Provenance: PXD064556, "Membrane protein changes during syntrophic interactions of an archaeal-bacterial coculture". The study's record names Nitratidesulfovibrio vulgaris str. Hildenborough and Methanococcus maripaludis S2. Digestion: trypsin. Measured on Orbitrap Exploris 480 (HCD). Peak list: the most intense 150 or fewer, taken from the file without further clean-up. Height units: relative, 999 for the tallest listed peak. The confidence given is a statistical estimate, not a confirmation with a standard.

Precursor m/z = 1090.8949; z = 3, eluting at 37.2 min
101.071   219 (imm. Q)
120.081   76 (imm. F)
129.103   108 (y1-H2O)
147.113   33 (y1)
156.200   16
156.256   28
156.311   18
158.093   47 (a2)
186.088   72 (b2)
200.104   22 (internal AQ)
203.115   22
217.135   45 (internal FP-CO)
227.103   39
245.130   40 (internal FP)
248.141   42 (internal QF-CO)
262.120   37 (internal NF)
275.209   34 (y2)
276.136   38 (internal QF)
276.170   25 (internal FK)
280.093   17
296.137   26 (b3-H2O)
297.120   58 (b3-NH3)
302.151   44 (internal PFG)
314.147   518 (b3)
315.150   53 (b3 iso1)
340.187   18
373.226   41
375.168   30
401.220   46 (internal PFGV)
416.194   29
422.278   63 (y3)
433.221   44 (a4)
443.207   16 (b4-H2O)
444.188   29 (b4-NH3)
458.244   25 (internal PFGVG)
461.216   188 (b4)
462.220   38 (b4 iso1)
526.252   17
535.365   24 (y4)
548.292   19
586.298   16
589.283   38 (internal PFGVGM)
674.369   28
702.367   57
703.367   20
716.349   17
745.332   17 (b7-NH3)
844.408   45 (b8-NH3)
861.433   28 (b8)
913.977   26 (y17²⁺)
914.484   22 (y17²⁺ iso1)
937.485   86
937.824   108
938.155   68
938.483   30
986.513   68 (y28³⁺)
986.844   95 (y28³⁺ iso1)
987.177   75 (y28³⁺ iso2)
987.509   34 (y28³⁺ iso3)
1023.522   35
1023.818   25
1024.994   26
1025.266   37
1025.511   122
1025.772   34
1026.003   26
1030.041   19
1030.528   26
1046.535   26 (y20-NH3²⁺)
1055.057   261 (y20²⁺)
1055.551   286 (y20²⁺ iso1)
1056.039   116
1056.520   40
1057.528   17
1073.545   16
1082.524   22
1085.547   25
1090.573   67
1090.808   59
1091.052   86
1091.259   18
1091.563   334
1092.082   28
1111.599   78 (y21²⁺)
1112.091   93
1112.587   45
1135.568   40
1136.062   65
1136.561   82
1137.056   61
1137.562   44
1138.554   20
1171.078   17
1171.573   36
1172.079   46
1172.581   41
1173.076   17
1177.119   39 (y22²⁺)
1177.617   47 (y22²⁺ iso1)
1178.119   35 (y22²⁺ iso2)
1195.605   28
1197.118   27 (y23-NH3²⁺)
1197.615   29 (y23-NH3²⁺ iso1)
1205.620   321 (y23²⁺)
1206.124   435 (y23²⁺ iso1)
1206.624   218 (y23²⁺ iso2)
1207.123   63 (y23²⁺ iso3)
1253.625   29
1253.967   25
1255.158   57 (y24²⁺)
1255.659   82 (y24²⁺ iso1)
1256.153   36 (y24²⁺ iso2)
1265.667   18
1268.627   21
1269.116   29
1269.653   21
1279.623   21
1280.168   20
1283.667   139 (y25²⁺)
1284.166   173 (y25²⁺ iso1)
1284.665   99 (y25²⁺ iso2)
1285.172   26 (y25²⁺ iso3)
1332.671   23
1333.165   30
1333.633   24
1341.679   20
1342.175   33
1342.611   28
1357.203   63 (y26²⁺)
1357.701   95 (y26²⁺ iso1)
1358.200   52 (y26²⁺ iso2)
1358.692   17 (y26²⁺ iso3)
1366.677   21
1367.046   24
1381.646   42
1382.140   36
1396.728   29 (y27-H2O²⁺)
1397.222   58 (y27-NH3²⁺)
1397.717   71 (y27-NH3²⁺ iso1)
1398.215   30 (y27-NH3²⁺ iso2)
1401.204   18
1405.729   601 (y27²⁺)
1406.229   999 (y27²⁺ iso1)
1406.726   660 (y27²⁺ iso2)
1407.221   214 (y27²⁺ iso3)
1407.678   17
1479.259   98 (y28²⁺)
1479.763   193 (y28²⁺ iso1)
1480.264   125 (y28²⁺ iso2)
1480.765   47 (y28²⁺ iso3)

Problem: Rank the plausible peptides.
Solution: NAQFPFGVGMLPANTRPGSPTGGGNFYIFKK (prob. 0.99)